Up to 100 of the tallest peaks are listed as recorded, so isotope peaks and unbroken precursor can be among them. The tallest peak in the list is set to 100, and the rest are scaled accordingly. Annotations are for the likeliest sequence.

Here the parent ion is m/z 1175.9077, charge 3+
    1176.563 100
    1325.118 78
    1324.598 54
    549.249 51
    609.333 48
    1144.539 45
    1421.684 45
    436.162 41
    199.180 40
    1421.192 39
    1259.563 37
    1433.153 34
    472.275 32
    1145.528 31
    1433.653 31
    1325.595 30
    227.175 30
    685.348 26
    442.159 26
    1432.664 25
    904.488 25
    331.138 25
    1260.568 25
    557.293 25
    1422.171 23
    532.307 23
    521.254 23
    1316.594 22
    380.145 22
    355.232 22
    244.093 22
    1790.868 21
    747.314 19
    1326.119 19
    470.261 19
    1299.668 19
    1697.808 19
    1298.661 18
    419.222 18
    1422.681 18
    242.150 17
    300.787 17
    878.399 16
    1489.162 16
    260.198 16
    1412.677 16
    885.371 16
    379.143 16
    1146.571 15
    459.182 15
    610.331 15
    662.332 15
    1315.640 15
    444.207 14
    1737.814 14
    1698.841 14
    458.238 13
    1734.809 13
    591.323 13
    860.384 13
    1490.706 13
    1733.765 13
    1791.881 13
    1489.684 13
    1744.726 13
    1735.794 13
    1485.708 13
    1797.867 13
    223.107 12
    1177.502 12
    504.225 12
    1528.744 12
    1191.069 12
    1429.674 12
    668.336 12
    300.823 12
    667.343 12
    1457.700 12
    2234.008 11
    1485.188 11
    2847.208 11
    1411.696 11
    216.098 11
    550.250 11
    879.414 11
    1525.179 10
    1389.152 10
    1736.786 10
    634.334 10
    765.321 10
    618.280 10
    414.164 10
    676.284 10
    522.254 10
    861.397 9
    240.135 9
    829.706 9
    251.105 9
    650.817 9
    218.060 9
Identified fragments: y2 (260.198), y4 (472.275), y5 (609.333), y9 (1144.539), y10 (1259.563), y12 (1429.674), y25++ (1421.192), y27++ (1485.188), y28++ (1528.744), b2 (227.175), b3 (355.232), b4 (470.261), b5 (557.293), b7 (685.348), y5-H2O (591.323), y12-NH3 (1412.677), y31-H2O++ (1697.808), b7-H2O (667.343), b7-NH3 (668.336), b9-H2O (879.414), a2 (199.180), int SGA (216.098), int LQDS (444.207), y5 isotope (610.331), y10 isotope (1260.568), y25++ isotope (1421.684)
Peptide call: LLQDSGAPDGTLNIIHGQHEAVN(+0.98)FIC(+57.02)DHPDIK (75%); or anything else (25%)
Neutral mass: 3524.701 Da

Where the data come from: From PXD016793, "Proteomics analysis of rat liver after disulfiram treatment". In terms of species, the sample is from Rattus norvegicus. The protease used was trypsin. Which instrument and fragmentation? Q Exactive and HCD.